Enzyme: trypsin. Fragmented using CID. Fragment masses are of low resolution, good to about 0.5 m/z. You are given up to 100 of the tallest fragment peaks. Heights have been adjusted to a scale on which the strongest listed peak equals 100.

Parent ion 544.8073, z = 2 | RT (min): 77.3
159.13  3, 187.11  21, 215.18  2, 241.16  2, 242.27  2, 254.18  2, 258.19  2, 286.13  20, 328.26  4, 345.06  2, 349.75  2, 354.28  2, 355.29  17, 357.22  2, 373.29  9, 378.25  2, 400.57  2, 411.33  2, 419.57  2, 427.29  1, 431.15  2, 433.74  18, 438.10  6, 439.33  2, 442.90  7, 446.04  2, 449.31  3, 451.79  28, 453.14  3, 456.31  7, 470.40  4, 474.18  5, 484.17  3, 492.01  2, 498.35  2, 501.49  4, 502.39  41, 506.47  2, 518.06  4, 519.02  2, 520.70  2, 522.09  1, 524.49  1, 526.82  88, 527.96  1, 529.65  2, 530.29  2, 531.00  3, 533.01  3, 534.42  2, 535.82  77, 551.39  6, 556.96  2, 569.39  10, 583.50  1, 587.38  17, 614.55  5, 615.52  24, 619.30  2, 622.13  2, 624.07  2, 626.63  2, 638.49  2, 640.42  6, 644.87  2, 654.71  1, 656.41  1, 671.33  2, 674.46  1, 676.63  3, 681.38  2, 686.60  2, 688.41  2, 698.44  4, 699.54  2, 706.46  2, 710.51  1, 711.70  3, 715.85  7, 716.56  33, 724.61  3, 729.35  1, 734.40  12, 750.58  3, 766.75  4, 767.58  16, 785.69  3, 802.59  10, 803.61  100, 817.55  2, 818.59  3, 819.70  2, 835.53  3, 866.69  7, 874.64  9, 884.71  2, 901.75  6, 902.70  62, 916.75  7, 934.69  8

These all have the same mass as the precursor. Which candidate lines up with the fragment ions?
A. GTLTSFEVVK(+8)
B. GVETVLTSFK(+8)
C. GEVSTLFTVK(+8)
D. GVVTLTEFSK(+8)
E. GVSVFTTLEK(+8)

C = GEVSTLFTVK(+8).

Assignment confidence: almost certain, 99%
Peaks accounted for: a2 (159.13); b2 (187.11); a3 (258.19); b3 (286.13); y3 or b4-H2O (355.29); b4 (373.29); y8²⁺ (451.79); b5-H2O (456.31); y4 (502.39); prec-H2O²⁺ (535.82); b6-H2O (569.39); b6 (587.38); y5 (615.52); y6-H2O (698.44); y6 (716.56); b7 (734.40); y7 (803.61); b8-H2O (817.55); b8 (835.53); y8 (902.70); b9 (934.69)